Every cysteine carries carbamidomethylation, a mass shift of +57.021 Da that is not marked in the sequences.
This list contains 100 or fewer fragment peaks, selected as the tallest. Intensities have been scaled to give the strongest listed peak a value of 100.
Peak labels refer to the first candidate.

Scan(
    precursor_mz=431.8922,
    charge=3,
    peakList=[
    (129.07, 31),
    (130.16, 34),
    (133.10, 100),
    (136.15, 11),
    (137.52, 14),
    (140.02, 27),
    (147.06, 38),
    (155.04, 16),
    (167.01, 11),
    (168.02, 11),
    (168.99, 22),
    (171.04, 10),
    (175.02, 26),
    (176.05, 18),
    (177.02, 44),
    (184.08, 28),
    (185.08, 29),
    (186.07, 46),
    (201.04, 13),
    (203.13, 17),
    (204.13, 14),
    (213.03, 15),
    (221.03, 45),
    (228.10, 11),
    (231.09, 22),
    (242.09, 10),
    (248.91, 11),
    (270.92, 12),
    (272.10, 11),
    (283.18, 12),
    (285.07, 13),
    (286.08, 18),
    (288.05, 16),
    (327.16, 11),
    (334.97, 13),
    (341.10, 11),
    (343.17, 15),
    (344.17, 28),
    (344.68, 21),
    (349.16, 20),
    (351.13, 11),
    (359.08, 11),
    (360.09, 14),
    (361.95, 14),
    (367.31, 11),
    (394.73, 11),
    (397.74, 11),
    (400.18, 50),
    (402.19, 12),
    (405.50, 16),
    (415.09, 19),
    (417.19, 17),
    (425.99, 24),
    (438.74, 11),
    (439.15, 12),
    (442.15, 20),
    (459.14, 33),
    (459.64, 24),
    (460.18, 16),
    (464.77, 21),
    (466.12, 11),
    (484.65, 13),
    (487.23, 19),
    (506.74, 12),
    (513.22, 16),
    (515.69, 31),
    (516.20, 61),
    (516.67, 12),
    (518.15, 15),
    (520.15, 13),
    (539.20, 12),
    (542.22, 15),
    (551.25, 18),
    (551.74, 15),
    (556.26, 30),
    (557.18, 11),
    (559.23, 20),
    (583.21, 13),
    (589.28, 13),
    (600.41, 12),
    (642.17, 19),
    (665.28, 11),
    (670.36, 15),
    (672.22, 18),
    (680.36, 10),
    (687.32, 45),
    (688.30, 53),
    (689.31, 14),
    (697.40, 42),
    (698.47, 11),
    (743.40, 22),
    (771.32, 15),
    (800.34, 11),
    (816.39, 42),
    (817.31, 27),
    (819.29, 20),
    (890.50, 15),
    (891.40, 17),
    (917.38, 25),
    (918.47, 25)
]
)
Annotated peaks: 147.06: y1 +K; 400.18: y4 +PGV; 556.26: y5 +R; 186.07: y5^3+; 687.32: y6 +M; 344.17: y6^2+; 816.39: y7 +E; 917.38: y8 +T; 459.14: y8^2+; 583.21: y10^2+ +TF; 129.07: y1-H2O; 228.10: y2-H2O; 286.08: y3-NH3; 213.03: b2-NH3; 359.08: b3-H2O; 360.09: b3-NH3; 515.69: b9-H2O^2+; 349.16: a3; 557.18: y5 iso1; 817.31: y7 iso1
Peptide candidates:
  QTFTEMRPGVK, 0.99
Modifications: none | Mass error: +0.0 ppm | Bond coverage: 7 of 10 | From protein: Magnesium-protoporphyrin IX monomethyl ester [oxidative] cyclase (acsF, Q118B4) | Residues: 8-18 | Taxon: Trichodesmium erythraeum | Order not fixed by the main ion series: T2-F3, P8-V10

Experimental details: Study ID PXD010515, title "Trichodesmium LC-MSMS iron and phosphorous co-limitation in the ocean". The sample under study is from Trichodesmium erythraeum IMS101. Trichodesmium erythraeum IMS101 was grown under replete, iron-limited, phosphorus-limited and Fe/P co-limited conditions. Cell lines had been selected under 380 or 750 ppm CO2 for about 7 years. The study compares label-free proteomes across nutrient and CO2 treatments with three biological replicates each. Experimental condition: strain: IMS101. The protein sample was treated with trypsin for digestion. Data were collected on Orbitrap Fusion. Fragment masses are of low resolution, good to about 0.5 m/z.